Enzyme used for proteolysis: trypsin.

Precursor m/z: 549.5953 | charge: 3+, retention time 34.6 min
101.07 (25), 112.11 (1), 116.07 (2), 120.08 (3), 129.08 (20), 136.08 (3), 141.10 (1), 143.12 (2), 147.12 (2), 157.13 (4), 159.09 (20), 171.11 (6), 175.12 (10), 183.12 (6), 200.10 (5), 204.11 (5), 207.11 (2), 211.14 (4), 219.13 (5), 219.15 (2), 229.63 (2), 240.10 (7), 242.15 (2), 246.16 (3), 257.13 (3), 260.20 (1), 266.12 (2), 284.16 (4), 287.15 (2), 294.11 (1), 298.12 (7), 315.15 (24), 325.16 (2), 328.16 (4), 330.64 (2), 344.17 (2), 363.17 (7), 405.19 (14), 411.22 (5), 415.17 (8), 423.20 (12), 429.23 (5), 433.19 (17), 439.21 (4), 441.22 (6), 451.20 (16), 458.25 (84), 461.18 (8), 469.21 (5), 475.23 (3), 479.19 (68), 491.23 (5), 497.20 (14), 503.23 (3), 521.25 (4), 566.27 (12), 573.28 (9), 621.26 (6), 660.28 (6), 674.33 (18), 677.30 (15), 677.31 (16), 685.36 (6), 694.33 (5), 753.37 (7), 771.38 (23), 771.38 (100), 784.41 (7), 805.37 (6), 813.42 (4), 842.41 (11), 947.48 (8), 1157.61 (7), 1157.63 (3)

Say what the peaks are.
ion	m/z
y6	771.38
y3	458.25
immonium Q	101.07
b2	315.15
immonium W	159.09
y5	674.33
b5	677.30
y7	842.41
y1	175.12
y4	573.28
b3-NH3	461.18
b2-NH3	298.12
y6-H2O	753.37
internal QYA	363.17
b6	805.37
y3-NH3	441.22
b5-NH3	660.28
internal AQ	200.10
internal QYAQ	491.23
internal AQQ	328.16
immonium Y	136.08
internal QQ	257.13
y3++	229.63
y2-NH3	344.17
a2	287.15

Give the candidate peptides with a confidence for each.
WQYAQQAPTDPWR
Estimated probability: 0.99
Competing matches: n/a